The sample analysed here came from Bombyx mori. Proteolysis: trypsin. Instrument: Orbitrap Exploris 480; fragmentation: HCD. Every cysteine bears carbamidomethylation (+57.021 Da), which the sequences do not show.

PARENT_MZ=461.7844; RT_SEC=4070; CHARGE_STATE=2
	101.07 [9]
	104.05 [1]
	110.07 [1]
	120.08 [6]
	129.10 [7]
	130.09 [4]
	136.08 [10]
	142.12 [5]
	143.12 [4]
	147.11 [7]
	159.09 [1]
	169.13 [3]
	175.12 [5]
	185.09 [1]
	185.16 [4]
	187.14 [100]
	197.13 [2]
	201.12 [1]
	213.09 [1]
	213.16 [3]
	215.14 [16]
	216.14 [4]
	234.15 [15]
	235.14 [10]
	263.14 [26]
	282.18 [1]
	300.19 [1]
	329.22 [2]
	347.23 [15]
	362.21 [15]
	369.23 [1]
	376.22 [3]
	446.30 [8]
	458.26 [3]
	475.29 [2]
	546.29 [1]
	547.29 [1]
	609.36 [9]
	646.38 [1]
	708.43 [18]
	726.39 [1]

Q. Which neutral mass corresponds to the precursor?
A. The calculation (m/z − 1.00728) × 2 returns 921.554 Da.

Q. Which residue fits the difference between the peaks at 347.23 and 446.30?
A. The peaks are 99.07 apart, matching valine (V) with residue mass 99.07.

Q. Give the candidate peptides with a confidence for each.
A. TIVYVLSK
Conf.: confident, 99%

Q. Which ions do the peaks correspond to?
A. 147.11 y1, 234.15 y2, 347.23 y3, 446.30 y4, 609.36 y5, 708.43 y6, 215.14 b2, 129.10 y1-H2O, 130.09 y1-NH3, 216.14 y2-H2O, 329.22 y3-H2O, 197.13 b2-H2O, 187.14 a2, 185.16 int. IV-CO, 201.12 int. LS, 213.16 int. IV, 235.14 int. VY-CO, 263.14 int. VY, 282.18 int. VLS-H2O, 300.19 int. VLS, 362.21 int. VYV, 376.22 int. IVY, 475.29 int. IVYV, 136.08 imm. Y

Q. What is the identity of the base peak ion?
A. The peak at m/z 187.14 is assigned to a2, which represents the first 2 residues (TI), charge 1+, minus CO.